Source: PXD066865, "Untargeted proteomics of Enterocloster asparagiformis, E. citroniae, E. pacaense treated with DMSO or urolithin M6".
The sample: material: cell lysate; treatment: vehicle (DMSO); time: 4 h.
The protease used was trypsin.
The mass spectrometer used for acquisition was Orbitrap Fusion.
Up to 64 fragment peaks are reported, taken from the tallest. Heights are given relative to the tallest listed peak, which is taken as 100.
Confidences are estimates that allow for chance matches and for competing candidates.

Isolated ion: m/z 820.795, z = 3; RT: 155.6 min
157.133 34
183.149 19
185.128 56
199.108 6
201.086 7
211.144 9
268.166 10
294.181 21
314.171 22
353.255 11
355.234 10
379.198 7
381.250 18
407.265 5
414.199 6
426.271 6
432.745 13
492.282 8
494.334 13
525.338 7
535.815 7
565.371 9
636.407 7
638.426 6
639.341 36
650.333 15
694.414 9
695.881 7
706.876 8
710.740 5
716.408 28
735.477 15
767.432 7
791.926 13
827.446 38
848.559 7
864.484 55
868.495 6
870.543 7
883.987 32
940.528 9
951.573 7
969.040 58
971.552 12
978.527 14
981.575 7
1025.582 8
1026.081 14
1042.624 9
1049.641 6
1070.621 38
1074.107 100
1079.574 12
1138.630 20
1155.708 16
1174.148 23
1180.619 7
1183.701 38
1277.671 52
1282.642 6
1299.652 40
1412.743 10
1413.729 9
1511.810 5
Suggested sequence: unknown